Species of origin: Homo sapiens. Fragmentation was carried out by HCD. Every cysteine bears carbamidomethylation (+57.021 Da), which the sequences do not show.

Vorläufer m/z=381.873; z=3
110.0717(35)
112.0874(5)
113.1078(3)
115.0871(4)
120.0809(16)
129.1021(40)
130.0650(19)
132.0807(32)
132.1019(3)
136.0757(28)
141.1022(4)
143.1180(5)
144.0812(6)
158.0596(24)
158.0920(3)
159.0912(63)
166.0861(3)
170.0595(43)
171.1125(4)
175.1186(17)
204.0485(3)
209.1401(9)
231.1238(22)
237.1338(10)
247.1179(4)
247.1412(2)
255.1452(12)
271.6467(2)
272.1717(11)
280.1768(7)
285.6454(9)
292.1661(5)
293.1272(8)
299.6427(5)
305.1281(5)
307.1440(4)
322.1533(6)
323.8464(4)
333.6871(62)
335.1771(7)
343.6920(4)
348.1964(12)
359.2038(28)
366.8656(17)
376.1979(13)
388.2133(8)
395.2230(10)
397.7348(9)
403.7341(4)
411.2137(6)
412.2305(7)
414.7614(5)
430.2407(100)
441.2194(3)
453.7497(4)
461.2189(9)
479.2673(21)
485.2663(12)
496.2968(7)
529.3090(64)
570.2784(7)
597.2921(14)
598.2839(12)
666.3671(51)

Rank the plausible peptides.
WYKHVASPR (confidence 0.99)

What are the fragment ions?
y4: 430.24
y5: 529.31
immonium W: 159.09
y6^2: 333.69
y6: 666.37
immonium H: 110.07
immonium Y: 136.08
y3: 359.20
y8^2: 479.27
y1: 175.12
b4-H2O: 597.29
parent-NH3^3: 376.20
y2-NH3: 255.15
y2: 272.17
int. HV: 237.13
b3-NH3: 461.22
y7^2: 397.73
int. HV-CO: 209.14
y4-H2O: 412.23
a2: 322.15
int. YK: 292.17
b4-NH3^2: 299.64
immonium R-NH3: 112.09
int. VA-CO: 143.12
int. VA: 171.11
y1-NH3: 158.09

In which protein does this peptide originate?
Neuropeptide W (NPW, Q8N729), residues 33 to 41.